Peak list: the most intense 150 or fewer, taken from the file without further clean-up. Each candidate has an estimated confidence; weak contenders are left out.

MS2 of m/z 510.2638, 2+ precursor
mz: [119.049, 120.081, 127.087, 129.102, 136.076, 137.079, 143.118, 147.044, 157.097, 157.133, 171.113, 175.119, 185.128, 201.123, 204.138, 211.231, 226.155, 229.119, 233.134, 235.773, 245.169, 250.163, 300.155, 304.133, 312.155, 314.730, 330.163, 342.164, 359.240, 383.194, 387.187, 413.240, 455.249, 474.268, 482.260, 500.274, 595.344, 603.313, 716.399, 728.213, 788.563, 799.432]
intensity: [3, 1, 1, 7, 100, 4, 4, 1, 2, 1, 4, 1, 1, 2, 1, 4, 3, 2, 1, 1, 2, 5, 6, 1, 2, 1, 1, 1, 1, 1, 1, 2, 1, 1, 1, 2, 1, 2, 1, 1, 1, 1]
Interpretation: GVM[Oxidation]IEDIAR, 90%
Calculated mass: 1018.5117 Da
Mass error: +1.3 ppm
Share of listed intensity explained: 10%
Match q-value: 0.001
From protein: Uncharacterized protein YpjQ (ypjQ, P54173)
Residues: 21-29
Taxon: Bacillus subtilis
Order not shown by the fragments: G1-V2, I7-A8
Interpreted peaks: 129.10 a2, 157.10 b2, 175.12 y1, 304.13 b3, 359.24 y3, 474.27 y4, 482.26 b5-64, 603.31 y5, 716.40 y6, 799.43 y7-64

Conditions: Sample species: Bacillus subtilis subsp. subtilis str. 168. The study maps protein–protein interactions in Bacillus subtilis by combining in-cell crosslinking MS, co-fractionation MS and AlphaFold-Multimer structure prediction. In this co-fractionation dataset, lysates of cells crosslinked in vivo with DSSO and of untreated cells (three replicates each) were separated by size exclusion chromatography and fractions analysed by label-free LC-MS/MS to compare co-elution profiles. Sample conditions: strain: 168. Proteolysis: trypsin. Data acquired on Q Exactive.